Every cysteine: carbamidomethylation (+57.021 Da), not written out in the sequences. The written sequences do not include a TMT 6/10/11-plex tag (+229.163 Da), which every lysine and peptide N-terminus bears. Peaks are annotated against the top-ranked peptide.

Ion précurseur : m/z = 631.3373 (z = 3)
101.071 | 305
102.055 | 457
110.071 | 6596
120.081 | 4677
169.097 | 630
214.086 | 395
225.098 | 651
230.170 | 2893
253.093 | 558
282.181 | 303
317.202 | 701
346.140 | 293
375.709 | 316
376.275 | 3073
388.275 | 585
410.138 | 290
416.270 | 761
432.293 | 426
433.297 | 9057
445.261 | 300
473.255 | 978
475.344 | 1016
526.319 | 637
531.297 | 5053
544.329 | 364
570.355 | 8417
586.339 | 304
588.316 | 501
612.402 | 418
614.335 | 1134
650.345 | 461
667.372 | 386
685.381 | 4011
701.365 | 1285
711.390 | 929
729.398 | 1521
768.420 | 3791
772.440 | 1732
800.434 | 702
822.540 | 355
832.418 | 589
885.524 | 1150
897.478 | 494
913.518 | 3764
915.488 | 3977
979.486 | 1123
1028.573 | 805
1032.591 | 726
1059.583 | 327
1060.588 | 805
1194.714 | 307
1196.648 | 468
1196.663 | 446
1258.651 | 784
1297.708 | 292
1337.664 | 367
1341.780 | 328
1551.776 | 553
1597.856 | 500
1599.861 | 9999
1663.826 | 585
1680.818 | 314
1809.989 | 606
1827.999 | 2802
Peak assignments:
376.275	y1 +K
433.297	y2 +G
570.355	y3 +H
685.381	y4 +D
832.418	y5 +M(ox)
979.486	y6 +F
317.202	b1 +S
416.270	b2 +V
531.297	b3 +D
729.398	b5 +TP
800.434	b6 +A
913.518	b7 +I
1060.588	b8 +F
667.372	y4-H2O
768.420	y5-CH4SO
915.488	y6-CH4SO
1028.573	y7-CH4SO
1196.663	y9-CH4SO
1297.708	y10-CH4SO
614.335	b4-H2O
711.390	b5-H2O
1258.651	b10-CH4SO
388.275	a2
772.440	a6
885.524	a7
1032.591	a8
169.097	internal PA
225.098	internal DH-CO
253.093	internal DH
282.181	internal PAI
410.138	internal FM(ox)D
110.071	imm. H
120.081	imm. F
230.170	whole tag
Putative peptide: SVDTPAIFM(ox)DHGK (confident, 99%)
Modified residues: oxidation on M9 | Formula: C78[13C]8H136N18[15N]2O25S | Precursor error: -0.8 ppm | Backbone bonds with an ion: 11 of 12 | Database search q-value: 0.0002 | Observed mass: 1890.990 Da | Order not fixed by the main ion series: T4-P5

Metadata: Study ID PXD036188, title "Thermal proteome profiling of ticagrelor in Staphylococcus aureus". The sample under study is from Staphylococcus aureus. The sample: tmt mix: ticagrelor doses and temperatures (2D thermal proteome profiling). The digesting enzyme was trypsin. The data come from Q Exactive.